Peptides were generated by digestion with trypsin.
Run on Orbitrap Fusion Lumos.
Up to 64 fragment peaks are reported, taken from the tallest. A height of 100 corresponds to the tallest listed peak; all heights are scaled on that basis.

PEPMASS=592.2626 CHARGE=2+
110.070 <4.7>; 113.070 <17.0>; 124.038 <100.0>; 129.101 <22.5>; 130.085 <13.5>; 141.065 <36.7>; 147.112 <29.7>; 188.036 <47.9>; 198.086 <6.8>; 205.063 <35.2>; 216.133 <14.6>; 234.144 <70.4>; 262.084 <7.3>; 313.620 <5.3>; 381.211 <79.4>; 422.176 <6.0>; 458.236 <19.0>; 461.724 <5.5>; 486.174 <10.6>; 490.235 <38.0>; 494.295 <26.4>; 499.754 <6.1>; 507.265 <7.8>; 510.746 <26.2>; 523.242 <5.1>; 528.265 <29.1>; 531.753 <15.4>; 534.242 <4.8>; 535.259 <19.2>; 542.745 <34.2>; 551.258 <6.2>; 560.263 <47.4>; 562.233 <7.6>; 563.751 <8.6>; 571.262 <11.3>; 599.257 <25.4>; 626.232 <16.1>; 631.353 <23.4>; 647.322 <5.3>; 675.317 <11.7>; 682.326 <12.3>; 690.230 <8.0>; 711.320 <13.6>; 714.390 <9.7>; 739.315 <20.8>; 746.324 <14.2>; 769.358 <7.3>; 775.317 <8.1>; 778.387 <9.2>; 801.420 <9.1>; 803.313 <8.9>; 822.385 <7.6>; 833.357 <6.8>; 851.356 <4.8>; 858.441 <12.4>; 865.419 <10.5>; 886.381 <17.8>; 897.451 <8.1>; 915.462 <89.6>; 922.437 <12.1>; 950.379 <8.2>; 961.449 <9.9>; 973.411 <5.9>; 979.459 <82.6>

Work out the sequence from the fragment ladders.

A neutral mass of 1182.511 Da follows from the precursor at m/z 592.2626 with charge 2+.

y series, read from the C-terminus, beginning at water plus a proton (19.018):
y1 147.112: +128.094 = K
y2 234.144: +87.032 = S
y3 381.211: +147.067 = F
y4 494.295: +113.084 = L/I
y5 631.353: +137.058 = H
y6 778.387: +147.034 = M(+15.99)
y7 865.419: +87.032 = S
y8 922.437: +57.018 = G
y9 979.459: +57.022 = G
MH+ - last y ion: 204.06 = a gap, perhaps G + M(+15.99)

Take a proton (1.007) as the start and read the b series from the N-terminus:
b2 205.063: +204.056 = a gap, perhaps G + M(+15.99)
b3 262.084: +57.021 = G
b ion 690.230: +428.146 = an unassigned stretch
b ion 803.313: +113.083 = L/I
b ion 950.379: +147.066 = F
(MH+ - H2O) less the final b ion: 215.13 = a gap, perhaps K + S

Putting the steps together: {204.056}GGSM(+15.99)HLFSK. This is not a full sequence. L = Leu or Ile.

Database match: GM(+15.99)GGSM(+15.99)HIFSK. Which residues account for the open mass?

GM(+15.99) weighs 204.057, for the gap of 204.056.
Calculated mass 1182.516 Da; observed 1182.511 Da.

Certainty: 0.99
Explained peaks:
110.070  imm. H
129.101  y1-H2O
130.085  y1-NH3
141.065  b2-CH4SO
147.112  y1
198.086  b3-CH4SO
205.063  b2
216.133  y2-H2O
234.144  y2
262.084  b3
381.211  y3
458.236  y9-CH4SO²⁺
461.724  y8²⁺
490.235  y9²⁺
494.295  y4
531.753  y10-CH4SO²⁺
560.263  parent-CH4SO²⁺
563.751  y10²⁺
626.232  b7-CH4SO
631.353  y5
690.230  b7
714.390  y6-CH4SO
739.315  b8-CH4SO
775.317  a8
778.387  y6
801.420  y7-CH4SO
803.313  b8
858.441  y8-CH4SO
865.419  y7
886.381  b9-CH4SO
915.462  y9-CH4SO
922.437  y8
950.379  b9
961.449  y9-H2O
973.411  b10-CH4SO
979.459  y9